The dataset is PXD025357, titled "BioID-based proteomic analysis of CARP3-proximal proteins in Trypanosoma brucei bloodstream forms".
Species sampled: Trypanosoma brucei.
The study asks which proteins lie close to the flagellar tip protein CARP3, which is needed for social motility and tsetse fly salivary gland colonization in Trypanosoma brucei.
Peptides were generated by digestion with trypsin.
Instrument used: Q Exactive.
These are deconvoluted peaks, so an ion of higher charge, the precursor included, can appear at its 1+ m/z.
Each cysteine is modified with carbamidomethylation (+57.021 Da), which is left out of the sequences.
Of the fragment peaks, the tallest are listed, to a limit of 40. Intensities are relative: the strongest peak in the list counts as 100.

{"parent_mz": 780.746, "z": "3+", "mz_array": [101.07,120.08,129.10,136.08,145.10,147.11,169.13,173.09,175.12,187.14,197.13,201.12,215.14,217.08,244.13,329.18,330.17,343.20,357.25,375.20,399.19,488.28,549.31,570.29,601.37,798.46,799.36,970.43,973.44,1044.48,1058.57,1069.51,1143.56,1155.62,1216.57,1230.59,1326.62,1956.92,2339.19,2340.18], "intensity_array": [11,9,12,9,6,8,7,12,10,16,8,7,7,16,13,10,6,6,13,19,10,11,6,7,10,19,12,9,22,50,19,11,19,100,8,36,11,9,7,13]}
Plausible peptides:
1) TAALTGLAAGTEQPPYPCALPLK: 90%
Molecular formula: C105H170N26O32S; Calculated mass: 2339.2195 Da; Cleavages seen: 7 of 22; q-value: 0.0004; From protein: START domain-containing protein (Tb10.70.4930, Q38BX2); Organism: Trypanosoma brucei; Observed mass: 2339.216 Da; Residues whose order the peaks leave open: T1-A2, L4-Q13, P15-Y16, P17-L20, P21-L22
Explained peaks: 101.07 imm Q, 129.10 y1-H2O, 136.08 imm Y, 145.10 a2, 147.11 y1, 173.09 b2, 244.13 b3, 343.20 int ALTG, 357.25 y3, 798.46 y7, 1058.57 y9, 1155.62 y10